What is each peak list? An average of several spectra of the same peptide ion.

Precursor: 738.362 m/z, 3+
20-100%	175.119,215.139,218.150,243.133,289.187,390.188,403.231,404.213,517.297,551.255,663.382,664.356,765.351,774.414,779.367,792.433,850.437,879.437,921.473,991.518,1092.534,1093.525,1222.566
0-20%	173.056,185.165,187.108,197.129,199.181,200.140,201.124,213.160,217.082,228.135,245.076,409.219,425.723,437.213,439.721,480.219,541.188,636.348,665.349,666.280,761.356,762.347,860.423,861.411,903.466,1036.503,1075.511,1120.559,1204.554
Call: LGEHNIDVLEGN[Deamidated]EQFIN[Deamidated]AAK (99%)
Formula: C96H149N25O35
Monoisotopic mass: 2212.0648 Da
Matched intensity: 60%
Residues whose order the peaks leave open: L1-H4, I6-D7, E13-F15, A19-K20
Annotation: y2 218.150; y3 289.187; y4 404.213; y5 517.297; y8 921.473; y9 1036.503; y10 1093.525; y11 1222.566; b4 437.213; b5 551.255; b7 779.367; b7^2 390.188; b8^2 439.721; b9 991.518; b10 1120.559; y2-H2O 200.140; y2-NH3 201.124; y10-H2O 1075.511; y11-H2O 1204.554; b7-H2O 761.356; b7-NH3 762.347; b8-H2O 860.423; b8-NH3 861.411; a4 409.219; int(GN[Deamidated]) 173.056; int(VL-CO) 185.165; int(VL) 213.160; int(LE-CO) 215.139; int(N[Deamidated]E-CO) 217.082; int(NI) 228.135; int(LE) 243.133; int(N[Deamidated]E) 245.076; int(HNID) 480.219

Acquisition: The specimen is from Escherichia coli. The peptide ions were fragmented by HCD.